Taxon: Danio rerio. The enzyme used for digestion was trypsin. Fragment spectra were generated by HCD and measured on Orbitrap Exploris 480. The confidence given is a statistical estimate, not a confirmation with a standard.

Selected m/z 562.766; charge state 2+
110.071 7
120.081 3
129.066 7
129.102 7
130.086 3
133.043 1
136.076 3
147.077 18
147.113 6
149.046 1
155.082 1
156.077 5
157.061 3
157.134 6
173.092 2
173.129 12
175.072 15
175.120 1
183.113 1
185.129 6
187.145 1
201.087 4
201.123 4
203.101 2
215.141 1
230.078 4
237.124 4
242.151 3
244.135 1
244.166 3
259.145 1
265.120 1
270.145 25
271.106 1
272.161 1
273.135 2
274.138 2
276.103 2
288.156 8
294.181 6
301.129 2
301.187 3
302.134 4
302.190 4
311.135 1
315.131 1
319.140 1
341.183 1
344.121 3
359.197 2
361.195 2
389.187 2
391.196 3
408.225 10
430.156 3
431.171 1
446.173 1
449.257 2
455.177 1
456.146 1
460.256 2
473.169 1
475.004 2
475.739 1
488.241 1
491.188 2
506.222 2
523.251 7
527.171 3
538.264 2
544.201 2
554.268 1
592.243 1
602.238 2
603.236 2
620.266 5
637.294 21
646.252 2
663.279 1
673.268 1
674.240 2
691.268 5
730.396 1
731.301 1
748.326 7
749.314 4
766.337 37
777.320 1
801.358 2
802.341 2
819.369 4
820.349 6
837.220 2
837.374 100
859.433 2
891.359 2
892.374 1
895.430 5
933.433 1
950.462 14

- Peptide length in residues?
  Length: 10 residues.

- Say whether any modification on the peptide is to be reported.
  No modification to report.

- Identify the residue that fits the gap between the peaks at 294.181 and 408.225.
  The two peaks differ by 114.044; this matches asparagine (N), residue mass 114.043.

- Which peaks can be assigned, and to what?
  147.113 y1; 294.181 y2; 408.225 y3; 523.251 y4; 637.294 y5; 766.337 y6; 837.374 y7; 950.462 y8; 175.072 b2; 288.156 b3; 129.102 y1-H2O; 130.086 y1-NH3; 391.196 y3-NH3; 506.222 y4-NH3; 620.266 y5-NH3; 748.326 y6-H2O; 749.314 y6-NH3; 819.369 y7-H2O; 820.349 y7-NH3; 933.433 y8-NH3; 157.061 b2-H2O; 270.145 b3-H2O; 341.183 b4-H2O; 147.077 a2; 157.134 int. IA-CO; 173.092 int. AE-CO; 173.129 int. SI-CO; 183.113 int. SI-H2O; 185.129 int. IA; 201.087 int. AE; 201.123 int. SI; 230.078 int. ND; 272.161 int. SIA; 315.131 int. AEN; 344.121 int. NDN; 430.156 int. AEND; 491.188 int. NDNF; 120.081 Imm-F

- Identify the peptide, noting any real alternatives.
  SSIAENDNFK - almost certain, 99%